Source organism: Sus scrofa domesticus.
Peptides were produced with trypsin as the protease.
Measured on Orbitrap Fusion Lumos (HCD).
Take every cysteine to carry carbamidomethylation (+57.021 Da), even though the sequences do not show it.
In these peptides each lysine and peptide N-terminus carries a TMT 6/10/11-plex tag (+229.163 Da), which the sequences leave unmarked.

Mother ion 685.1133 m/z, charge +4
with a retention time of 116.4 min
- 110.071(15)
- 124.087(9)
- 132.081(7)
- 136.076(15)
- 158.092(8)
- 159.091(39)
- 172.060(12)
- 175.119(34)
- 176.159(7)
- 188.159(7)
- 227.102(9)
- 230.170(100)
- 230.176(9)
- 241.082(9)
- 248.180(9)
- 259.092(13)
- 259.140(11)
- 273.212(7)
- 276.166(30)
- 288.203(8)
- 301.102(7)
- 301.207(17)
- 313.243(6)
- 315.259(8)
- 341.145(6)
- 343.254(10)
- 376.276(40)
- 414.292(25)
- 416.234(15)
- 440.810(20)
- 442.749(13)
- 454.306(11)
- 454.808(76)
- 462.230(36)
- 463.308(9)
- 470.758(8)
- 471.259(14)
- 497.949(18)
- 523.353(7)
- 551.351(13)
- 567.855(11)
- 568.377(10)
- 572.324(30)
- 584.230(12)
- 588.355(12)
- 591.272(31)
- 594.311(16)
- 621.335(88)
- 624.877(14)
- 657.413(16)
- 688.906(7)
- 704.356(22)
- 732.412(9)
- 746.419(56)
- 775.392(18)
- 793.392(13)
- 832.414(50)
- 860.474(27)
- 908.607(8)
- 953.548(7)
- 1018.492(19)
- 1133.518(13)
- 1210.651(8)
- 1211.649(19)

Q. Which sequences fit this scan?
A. ALHKPENQDIDWGALEGETR
Confidence: firm, 99%

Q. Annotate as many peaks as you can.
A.
m/z 230.17: intact tag
m/z 454.81: b4²⁺
m/z 746.42: b9²⁺
m/z 832.41: y8
m/z 159.09: immonium W
m/z 462.23: y4
m/z 175.12: y1
m/z 591.27: y5
m/z 276.17: y2
m/z 860.47: b11²⁺
m/z 414.29: b2
m/z 704.36: y6
m/z 1018.49: y9
m/z 775.39: y7
m/z 497.95: b9³⁺
m/z 301.21: b1
m/z 110.07: immonium H
m/z 624.88: b7²⁺
m/z 1133.52: y10
m/z 551.35: b3
m/z 584.23: int(PENQD)
m/z 259.14: y2-NH3
m/z 567.86: b6²⁺
m/z 227.10: int(PE)
m/z 158.09: y1-NH3
m/z 908.61: b4
m/z 273.21: a1
m/z 523.35: a3
m/z 688.91: b8²⁺
m/z 341.15: int(PEN)